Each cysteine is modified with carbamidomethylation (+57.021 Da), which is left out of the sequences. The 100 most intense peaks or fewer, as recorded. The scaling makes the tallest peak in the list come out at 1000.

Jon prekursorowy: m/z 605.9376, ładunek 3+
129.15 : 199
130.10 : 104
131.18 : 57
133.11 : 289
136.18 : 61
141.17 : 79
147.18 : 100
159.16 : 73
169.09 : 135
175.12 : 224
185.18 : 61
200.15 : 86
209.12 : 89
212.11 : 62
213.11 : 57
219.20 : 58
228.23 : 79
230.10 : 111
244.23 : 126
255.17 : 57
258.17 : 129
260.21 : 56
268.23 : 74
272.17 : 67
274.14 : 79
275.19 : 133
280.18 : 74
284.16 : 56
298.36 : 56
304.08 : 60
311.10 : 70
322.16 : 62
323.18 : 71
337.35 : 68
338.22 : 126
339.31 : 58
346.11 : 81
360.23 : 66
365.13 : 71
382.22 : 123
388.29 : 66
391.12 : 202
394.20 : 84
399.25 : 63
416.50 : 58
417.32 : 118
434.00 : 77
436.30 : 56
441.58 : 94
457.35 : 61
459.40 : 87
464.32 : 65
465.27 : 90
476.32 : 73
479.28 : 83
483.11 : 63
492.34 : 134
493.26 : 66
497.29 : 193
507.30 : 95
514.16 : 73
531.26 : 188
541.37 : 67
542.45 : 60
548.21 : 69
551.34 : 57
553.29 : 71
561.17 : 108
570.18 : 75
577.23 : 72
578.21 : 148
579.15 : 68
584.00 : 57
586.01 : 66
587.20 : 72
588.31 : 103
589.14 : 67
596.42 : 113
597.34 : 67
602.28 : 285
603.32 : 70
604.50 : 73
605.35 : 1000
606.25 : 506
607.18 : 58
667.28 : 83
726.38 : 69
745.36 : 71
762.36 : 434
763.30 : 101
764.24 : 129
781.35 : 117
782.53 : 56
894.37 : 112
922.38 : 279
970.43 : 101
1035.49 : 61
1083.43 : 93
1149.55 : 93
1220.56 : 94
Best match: CNLAHANLCCANLER
Confidence: 99%
Mods: only the fixed ones
Error: -3.6 ppm
Intensity explained: 30%
Backbone bonds with an ion: 11 of 14
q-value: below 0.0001
Protein: BTB/POZ domain-containing protein KCTD9 (KCTD9, Q7L273)
Protein positions: 248-262
Fragment ions:
mz,ion
175.12,y1 +R
304.08,y2 +E
417.32,y3 +L
531.26,y4 +N
602.28,y5 +A
762.36,y6 +C
922.38,y7 +C
1035.49,y8 +L
1149.55,y9 +N
1220.56,y10 +A
275.19,b2 +CN
667.28,b6
781.35,b7 +N
391.12,b7²⁺
894.37,b8 +L
399.25,y3-H2O
745.36,y6-NH3
578.21,b5-H2O
133.11,a1
579.15,b5-H2O+i
603.32,y5+i
763.30,y6+i
782.53,b7+i

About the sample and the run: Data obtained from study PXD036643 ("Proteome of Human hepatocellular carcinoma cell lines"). Organism(s): Homo sapiens. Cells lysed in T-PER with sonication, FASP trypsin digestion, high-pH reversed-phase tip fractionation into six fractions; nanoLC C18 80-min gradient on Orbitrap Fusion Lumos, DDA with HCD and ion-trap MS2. Conditions of this sample: run type: fraction series; strain: HCCLM3; material: cultured cells; health: hepatocellular carcinoma; medium: DMEM with 10% fetal bovine serum; extract: whole-cell lysate tryptic peptides, high-pH reversed-phase fractionated; fraction: 4. Digested with trypsin. MS2 fragmentation method: HCD. The fragment scans are low resolution (about ±0.5 m/z).